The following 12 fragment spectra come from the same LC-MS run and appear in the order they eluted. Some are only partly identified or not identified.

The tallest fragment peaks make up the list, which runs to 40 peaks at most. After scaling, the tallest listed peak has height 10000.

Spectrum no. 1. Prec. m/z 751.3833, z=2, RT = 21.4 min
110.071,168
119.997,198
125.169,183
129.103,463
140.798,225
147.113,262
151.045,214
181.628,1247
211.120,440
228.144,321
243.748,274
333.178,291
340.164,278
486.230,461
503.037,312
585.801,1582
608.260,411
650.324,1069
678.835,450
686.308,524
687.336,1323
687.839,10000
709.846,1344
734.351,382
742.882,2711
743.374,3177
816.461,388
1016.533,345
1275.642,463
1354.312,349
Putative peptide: AREEAEVLRDEGK (fairly confident, 90%)
Annotation: {"y1-H2O": 129.103, "y1": 147.113, "b2-NH3": 211.120, "b2": 228.144, "y3": 333.178, "b3-NH3": 340.164, "b4": 486.230, "b6": 686.308, "parent-NH3(2+)": 742.882, "y7": 816.461, "y9": 1016.533}

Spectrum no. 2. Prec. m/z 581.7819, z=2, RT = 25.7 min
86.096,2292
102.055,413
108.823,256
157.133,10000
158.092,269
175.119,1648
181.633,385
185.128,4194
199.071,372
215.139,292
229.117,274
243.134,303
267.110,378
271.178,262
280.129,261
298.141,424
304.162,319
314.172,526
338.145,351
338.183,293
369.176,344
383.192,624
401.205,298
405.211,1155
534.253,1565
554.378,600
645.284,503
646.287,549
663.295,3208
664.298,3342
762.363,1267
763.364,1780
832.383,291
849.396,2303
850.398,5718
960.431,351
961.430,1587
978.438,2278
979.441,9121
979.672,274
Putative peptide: AIESVEETER (confident, 99%)
Annotation: {"L/I immonium": 86.096, "E immonium": 102.055, "a2": 157.133, "y1-NH3": 158.092, "y1": 175.119, "b2": 185.128, "internal IE-CO": 215.139, "internal VE": 229.117, "internal IE": 243.134, "y2": 304.162, "b3": 314.172, "b4-H2O": 383.192, "b4": 401.205, "y3": 405.211, "y4": 534.253, "y5-H2O": 645.284, "y5": 663.295, "y6": 762.363, "y7": 849.396, "y8-H2O": 960.431, "y8": 978.438}

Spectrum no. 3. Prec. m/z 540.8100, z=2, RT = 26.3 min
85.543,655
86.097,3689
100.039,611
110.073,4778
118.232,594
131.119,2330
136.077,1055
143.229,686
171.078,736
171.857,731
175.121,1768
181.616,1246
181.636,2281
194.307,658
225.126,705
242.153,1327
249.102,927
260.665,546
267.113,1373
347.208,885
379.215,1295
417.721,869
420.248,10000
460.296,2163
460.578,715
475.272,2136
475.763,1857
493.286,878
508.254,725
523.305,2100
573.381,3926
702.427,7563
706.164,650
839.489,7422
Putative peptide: LQHELITAR (confident, 99%)
Annotation: {"L/I immonium": 86.097, "H immonium": 110.073, "y1": 175.121, "b2-NH3": 225.126, "b2": 242.153, "internal HE-H2O": 249.102, "internal HE": 267.113, "y3": 347.208, "b3": 379.215, "y7(2+)": 420.248, "y4": 460.296, "y8-H2O(2+)": 475.272, "y8-NH3(2+)": 475.763, "internal HELI": 493.286, "y5": 573.381, "y6": 702.427, "y7": 839.489}

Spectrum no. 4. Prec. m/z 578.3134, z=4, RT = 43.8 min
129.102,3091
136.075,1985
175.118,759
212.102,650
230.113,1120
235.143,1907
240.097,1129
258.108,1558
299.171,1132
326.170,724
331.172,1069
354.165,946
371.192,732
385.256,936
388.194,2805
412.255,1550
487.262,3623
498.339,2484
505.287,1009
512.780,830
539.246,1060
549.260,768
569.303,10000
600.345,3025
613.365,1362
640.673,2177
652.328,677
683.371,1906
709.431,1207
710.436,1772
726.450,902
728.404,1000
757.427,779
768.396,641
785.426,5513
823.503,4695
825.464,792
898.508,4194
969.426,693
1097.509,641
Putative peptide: VYKGPDHPHEAQKPLDLPIR (fairly confident, 90%)
Annotation: {"Y immonium": 136.075, "y1": 175.118, "a2": 235.143, "internal PLD": 326.170, "y3": 385.256, "y7(2+)": 412.255, "y4": 498.339, "y13(3+)": 505.287, "y18(4+)": 512.780, "y5": 613.365, "y17(3+)": 640.673, "y18(3+)": 683.371, "y6": 726.450, "y13(2+)": 757.427, "y7": 823.503}

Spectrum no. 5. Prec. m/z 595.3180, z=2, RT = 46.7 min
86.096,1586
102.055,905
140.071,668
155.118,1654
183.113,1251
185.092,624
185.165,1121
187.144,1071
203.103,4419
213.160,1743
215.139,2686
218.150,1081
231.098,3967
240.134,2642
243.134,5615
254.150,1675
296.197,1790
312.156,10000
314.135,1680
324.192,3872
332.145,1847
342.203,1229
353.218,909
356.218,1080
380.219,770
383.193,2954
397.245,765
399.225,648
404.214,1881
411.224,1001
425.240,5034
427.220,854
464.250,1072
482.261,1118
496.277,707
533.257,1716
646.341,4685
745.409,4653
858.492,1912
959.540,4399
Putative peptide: TETLVLEGEAK (confident, 99%)
Annotation: {"L/I immonium": 86.096, "E immonium": 102.055, "a2": 203.103, "y2": 218.150, "b2": 231.098, "b3-H2O": 314.135, "internal VLE-H2O": 324.192, "b3": 332.145, "internal VLE": 342.203, "internal VLEG": 399.225, "y4": 404.214, "b4-H2O": 427.220, "y5": 533.257, "y6": 646.341, "y7": 745.409, "y8": 858.492, "y9": 959.540}

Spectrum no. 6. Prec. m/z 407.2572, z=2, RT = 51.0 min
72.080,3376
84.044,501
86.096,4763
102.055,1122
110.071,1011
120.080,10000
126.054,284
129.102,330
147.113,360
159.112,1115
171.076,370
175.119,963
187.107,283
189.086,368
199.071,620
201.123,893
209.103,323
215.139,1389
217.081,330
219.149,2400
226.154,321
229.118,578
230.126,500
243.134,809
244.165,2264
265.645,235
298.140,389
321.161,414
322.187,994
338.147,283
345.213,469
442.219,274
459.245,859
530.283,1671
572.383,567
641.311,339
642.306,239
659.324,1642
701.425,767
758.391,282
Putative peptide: IELLTPK (fairly confident, 90%)
Annotation: {"E-H2O immonium": 84.044, "L/I immonium": 86.096, "E immonium": 102.055, "y1-H2O": 129.102, "y1": 147.113, "a2": 215.139, "y2-H2O": 226.154, "b2": 243.134, "y2": 244.165, "y3": 345.213}
Likely interfering peptide: FVESVEAHFR/3 at m/z 407.54, with y1 175.119, y2 322.187, y3 459.245, y4 530.283, y5 659.324, y6 758.391

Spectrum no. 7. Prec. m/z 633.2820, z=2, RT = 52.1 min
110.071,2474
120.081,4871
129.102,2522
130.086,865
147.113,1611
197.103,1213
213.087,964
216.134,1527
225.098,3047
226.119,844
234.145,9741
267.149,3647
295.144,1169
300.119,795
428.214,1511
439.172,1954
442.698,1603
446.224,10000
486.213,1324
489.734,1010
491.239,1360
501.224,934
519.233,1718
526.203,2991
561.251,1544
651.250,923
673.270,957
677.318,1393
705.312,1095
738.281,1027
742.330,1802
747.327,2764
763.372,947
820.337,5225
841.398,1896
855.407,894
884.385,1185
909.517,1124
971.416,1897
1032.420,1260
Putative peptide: FFSHWDPDSK (confident, 99%)
Annotation: {"H immonium": 110.071, "F immonium": 120.081, "y1-H2O": 129.102, "y1-NH3": 130.086, "y1": 147.113, "internal SH-CO": 197.103, "internal DP": 213.087, "y2-H2O": 216.134, "internal SH": 225.098, "y2": 234.145, "a2": 267.149, "b2": 295.144, "internal PDS": 300.119, "y4-H2O": 428.214, "internal HWD": 439.172, "y7(2+)": 442.698, "y4": 446.224, "y8(2+)": 486.213, "a4": 491.239, "b4-H2O": 501.224, "b4": 519.233, "internal SHWD": 526.203, "y5": 561.251, "a5": 677.318, "b5": 705.312, "y6": 747.327, "b6": 820.337, "y7": 884.385, "y8": 971.416, "b8": 1032.420}

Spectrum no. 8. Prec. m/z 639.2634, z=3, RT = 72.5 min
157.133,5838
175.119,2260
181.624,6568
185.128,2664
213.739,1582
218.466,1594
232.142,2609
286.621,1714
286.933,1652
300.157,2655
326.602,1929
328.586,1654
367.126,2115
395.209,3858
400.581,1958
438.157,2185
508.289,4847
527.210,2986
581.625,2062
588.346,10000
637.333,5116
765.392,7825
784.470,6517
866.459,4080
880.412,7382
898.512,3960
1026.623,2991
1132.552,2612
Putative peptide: EDASAAMDNMDGAELYGR (fairly confident, 90%)
Annotation: {"y1": 175.119, "y2": 232.142, "y3": 395.209, "y4": 508.289, "b6-H2O": 527.210, "y5": 637.333, "y7": 765.392, "y8": 880.412}

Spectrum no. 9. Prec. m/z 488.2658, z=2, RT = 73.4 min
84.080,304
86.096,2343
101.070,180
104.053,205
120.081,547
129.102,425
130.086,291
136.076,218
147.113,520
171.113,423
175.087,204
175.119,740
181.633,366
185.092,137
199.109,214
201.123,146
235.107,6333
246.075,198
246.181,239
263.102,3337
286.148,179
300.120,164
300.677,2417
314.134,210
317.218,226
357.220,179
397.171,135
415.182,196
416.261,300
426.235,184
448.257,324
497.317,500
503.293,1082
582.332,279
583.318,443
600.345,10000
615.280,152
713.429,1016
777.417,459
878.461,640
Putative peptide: DFLPSLQR (confident, 99%)
Annotation: {"L/I immonium": 86.096, "Q immonium": 101.070, "F immonium": 120.081, "y1": 175.119, "internal PS": 185.092, "internal SL": 201.123, "a2": 235.107, "b2": 263.102, "y2-NH3": 286.148, "y5(2+)": 300.677, "y6(2+)": 357.220, "y3": 416.261, "internal PSLQ": 426.235, "y4": 503.293, "y5-H2O": 582.332, "y5-NH3": 583.318, "y5": 600.345, "y6": 713.429}

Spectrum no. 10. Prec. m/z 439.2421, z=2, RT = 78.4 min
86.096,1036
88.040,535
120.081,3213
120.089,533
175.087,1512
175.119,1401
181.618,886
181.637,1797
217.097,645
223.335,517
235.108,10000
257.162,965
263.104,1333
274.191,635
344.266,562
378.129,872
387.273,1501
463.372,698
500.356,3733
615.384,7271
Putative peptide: DFDLIVR (confident, 99%)
Annotation: {"L/I immonium": 86.096, "a1": 88.040, "F immonium": 120.081, "y1": 175.119, "a2": 235.108, "y2-NH3": 257.162, "b2": 263.104, "y2": 274.191, "b3": 378.129, "y3": 387.273, "y4": 500.356, "y5": 615.384}

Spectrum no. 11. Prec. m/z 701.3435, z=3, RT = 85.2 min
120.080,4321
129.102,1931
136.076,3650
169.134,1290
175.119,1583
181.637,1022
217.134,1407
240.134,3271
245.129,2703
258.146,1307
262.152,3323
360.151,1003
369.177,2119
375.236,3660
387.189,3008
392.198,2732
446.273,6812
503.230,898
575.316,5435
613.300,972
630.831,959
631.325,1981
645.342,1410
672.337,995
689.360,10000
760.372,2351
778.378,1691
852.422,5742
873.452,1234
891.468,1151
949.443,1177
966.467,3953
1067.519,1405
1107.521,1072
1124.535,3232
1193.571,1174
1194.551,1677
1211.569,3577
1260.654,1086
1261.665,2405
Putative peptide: EKEPFFLSGTNYNEALSR (confident, 99%)
Annotation: {"F immonium": 120.080, "Y immonium": 136.076, "y1": 175.119, "b2-H2O": 240.134, "y2-NH3": 245.129, "b2": 258.146, "y2": 262.152, "internal SGTN": 360.151, "b3-H2O": 369.177, "y3": 375.236, "b3": 387.189, "internal PFF": 392.198, "y4": 446.273, "y5": 575.316, "b5-H2O": 613.300, "y6-NH3": 672.337, "y6": 689.360, "b6-H2O": 760.372, "b6": 778.378, "y7": 852.422, "b7-H2O": 873.452, "b7": 891.468, "y8-NH3": 949.443, "y8": 966.467, "y9": 1067.519, "y10": 1124.535, "y11-NH3": 1194.551, "y11": 1211.569}

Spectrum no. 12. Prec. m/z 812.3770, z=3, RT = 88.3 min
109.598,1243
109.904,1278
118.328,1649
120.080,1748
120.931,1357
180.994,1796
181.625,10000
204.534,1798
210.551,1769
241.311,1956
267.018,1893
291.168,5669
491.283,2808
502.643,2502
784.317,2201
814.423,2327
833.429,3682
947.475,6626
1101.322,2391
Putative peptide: LFNNPVEEDDSDINDNISISGK (tentative, 60%)
Annotation: {"F immonium": 120.080, "y3": 291.168, "y5": 491.283, "b7": 814.423, "y8": 833.429, "y9": 947.475}

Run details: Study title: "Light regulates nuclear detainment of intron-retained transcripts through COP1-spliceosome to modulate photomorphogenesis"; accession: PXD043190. Organism: Arabidopsis thaliana. The study asks how light and the E3 ligase COP1 control intron retention and nuclear detainment of intron-retained transcripts through the spliceosome during Arabidopsis seedling photomorphogenesis. For this proteomics part, tagged dominant cop1-6 suppressor proteins (DCS1–DCS6) were immunoprecipitated from overexpression lines, and co-purified proteins were identified to define the DCS interactomes and their links to the spliceosome. Sample conditions: genotype: DCS3 overexpression (HA tag); treatment: immunoprecipitation bait DCS3 (HA tag). Digest: trypsin. MS/MS on Orbitrap Fusion, fragmentation by HCD.